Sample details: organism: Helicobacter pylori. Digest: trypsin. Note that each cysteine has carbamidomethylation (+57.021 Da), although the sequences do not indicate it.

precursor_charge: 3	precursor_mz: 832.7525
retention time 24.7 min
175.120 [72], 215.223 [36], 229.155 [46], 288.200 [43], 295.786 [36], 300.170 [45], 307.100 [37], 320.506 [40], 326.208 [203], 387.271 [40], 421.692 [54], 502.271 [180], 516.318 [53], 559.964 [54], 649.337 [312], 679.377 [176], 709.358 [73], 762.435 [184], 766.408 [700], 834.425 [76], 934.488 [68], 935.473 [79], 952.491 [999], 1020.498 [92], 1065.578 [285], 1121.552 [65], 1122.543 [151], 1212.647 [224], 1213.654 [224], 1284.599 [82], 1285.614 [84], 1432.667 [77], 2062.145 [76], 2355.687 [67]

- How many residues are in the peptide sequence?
  Length: 19 residues.

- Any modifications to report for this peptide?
  No modification to report.

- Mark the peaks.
  y1+ = 175.120, y2+ = 288.200, y3+ = 387.271, y4+ = 516.318, y5+ = 679.377, y6+ = 766.408, y7+ = 952.491, y8+ = 1065.578, y9+ = 1212.647, b6+ = 709.358, b8+ = 935.473, b9+ = 1121.552, b10+ = 1284.599, y7-H2O+ = 934.488, LW internal = 300.170, y9+ isotope = 1213.654, b10+ isotope = 1285.614

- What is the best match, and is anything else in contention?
    TPPHIYPEWYFLWSYEVLR (99%)